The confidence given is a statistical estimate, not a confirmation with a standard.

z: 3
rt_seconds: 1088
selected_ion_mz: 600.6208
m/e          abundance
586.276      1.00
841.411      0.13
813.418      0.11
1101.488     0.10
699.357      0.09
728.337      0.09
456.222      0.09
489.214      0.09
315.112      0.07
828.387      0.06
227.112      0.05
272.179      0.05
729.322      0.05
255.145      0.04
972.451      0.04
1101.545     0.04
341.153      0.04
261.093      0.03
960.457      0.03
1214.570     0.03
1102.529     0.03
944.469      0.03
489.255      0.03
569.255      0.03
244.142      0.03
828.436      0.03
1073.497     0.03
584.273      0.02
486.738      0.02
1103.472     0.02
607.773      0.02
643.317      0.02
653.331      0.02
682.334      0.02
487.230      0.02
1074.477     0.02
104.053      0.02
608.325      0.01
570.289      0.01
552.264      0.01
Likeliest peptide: SRPDQSGLMELPGC[Carbamidomethyl]PR
Estimated confidence: almost certain
Chemical formula: C73H122N24O25S2; Theoretical neutral mass: 1798.8454 Da; Precursor neutral mass: 1798.841 Da
Fragment assignments:
  104.053 imm. M
  227.112 b2-17
  244.142 b2
  255.145 y2-17
  315.112 internal PGC[Carbamidomethyl]
  456.222 b4
  486.738 b9(2+)
  489.214 y4
  569.255 y5-17
  584.273 b5
  586.276 y5
  682.334 y6-17
  699.357 y6
  728.337 b7
  813.418 a8
  828.387 y7
  841.411 b8
  972.451 b9
  1073.497 a10
  1101.488 b10
  1214.570 b11

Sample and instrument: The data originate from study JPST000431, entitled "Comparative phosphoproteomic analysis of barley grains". Conditions of this sample: organism: Hordeum vulgare; material: seed embryo; extract: phosphopeptide enrichment (HAMMOC). Digested with trypsin. For these measurements the instrument was TripleTOF 5600.